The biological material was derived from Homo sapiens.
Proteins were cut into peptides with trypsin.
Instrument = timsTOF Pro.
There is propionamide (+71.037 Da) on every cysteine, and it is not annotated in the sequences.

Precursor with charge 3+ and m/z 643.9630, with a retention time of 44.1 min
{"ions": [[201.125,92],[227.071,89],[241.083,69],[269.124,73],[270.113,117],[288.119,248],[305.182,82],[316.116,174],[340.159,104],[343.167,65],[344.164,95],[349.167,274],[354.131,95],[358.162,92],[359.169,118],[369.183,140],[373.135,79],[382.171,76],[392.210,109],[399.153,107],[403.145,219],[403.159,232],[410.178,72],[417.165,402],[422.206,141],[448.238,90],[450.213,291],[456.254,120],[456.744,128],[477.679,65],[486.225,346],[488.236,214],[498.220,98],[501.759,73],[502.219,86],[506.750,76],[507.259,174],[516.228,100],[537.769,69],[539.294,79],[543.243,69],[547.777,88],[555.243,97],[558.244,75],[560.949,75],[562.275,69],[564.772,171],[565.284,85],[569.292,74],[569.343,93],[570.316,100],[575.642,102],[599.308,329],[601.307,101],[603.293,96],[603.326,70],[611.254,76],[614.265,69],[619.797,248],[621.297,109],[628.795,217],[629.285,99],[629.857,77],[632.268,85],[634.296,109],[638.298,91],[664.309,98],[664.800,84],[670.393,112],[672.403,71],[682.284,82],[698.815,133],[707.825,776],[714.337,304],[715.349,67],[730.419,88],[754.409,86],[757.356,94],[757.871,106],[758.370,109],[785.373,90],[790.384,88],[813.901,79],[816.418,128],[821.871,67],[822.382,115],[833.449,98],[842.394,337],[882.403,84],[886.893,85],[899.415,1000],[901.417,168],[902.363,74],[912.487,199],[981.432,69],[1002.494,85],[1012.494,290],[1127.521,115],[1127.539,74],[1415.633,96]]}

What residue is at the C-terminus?
R, that is, arginine.

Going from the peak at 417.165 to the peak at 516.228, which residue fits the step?
gap=99.063; residue=valine (V); residue mass=99.068

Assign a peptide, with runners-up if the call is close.
TGEEVSAEDLGGADLHCR (99%)

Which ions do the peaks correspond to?
270.113: b3-H2O, 288.119: b3, 316.116: internal-GEE, 349.167: y2, 358.162: internal-EEV, 399.153: b4-H2O, 403.145: internal-SAED, 417.165: b4, 450.213: y8++, 486.225: y3, 488.236: a5, 498.220: b5-H2O, 506.750: y9++, 516.228: b5, 599.308: y4, 628.795: y11++, 664.309: y12++, 698.815: y13-H2O++, 707.825: y13++, 714.337: y5, 757.356: y14++, 785.373: y6, 821.871: y15++, 842.394: y7, 882.403: y8-NH3, 899.415: y8, 1012.494: y9, 1127.521: y10